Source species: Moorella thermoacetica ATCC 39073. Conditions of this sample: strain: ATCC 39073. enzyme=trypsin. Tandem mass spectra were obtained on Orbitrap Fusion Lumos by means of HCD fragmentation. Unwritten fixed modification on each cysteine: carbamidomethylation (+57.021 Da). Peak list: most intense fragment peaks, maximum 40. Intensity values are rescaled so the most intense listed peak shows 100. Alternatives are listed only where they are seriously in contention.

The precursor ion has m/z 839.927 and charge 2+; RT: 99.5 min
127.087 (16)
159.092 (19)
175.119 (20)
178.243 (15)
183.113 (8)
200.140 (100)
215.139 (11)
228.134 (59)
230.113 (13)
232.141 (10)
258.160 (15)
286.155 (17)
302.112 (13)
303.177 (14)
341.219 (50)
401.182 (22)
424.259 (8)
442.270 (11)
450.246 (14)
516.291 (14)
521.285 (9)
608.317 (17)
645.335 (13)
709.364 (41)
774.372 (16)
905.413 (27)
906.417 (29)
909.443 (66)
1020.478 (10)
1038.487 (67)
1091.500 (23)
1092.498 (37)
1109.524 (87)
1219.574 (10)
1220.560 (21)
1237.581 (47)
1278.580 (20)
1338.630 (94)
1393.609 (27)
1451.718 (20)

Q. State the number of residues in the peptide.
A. Its length is 16 residues.

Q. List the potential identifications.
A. NLLTQAEAETSAFAGR
Est. probability: 99%

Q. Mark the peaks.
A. y1 at 175.119; a2 at 200.140; int. LT at 215.139; b2 at 228.134; int. TQ at 230.113; y2 at 232.141; y3-NH3 at 286.155; y3 at 303.177; b3 at 341.219; b4-H2O at 424.259; b4 at 442.270; y4 at 450.246; y5 at 521.285; y6 at 608.317; y7 at 709.364; y9 at 909.443; y10-H2O at 1020.478; y10 at 1038.487; y11-NH3 at 1092.498; y11 at 1109.524; y12-H2O at 1219.574; y12-NH3 at 1220.560; y12 at 1237.581; y13 at 1338.630; y14 at 1451.718